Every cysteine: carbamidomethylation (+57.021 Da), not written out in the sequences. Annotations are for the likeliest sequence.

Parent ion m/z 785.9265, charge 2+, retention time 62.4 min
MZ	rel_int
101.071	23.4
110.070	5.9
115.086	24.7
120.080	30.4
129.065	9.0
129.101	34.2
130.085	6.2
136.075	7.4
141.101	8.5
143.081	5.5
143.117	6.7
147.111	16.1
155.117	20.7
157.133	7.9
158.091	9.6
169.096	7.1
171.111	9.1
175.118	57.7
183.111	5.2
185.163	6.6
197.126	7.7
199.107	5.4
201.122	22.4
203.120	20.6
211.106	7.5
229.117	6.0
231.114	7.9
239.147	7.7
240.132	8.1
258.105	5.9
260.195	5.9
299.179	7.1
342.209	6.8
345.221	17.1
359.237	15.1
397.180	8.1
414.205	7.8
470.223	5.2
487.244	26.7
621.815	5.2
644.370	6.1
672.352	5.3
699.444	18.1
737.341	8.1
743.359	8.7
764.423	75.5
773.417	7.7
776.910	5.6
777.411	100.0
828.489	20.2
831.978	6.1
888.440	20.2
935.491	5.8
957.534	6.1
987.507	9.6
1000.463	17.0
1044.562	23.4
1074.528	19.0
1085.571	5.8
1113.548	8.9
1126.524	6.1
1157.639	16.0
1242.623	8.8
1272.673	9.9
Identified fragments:
ion	m/z
y1 +R	175.118
y3 +AI	359.237
y6 +QLV	699.444
y7 +E	828.489
y8 +E	957.534
y9 +S	1044.562
y10 +L	1157.639
y11 +D	1272.673
b1 +(carb)-V	143.081
b2 +R	299.179
b3 +D	414.205
b6 +LSE	743.359
b8 +EQ	1000.463
b9 +L	1113.548
y1-NH3	158.091
y3-NH3	342.209
b3-NH3	397.180
a1	115.086
p-H2O++	776.910
p-NH3++	777.411
int VA-CO	143.117
int VA	171.111
int LS-H2O	183.111
int LS	201.122
int DL	229.117
int EQ	258.105
imm Q	101.071
Likeliest peptide: (carb)-VRDLSEEQLVAIR - 0.85
Elemental formula: C66H115N21O23
Cleavages seen: 11 of 12
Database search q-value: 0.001
Observed mass: 1569.838 Da
Order taken from the database: A11-I12

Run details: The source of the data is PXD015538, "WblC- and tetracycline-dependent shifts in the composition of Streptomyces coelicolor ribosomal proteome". The sample derives from Streptomyces coelicolor A3(2). The sample: strain: A3(2); material: 70S ribosome fraction; genotype: wild type; treatment: untreated. Digestion enzyme: trypsin. Peptides were fragmented with HCD and the spectra were recorded on Q Exactive.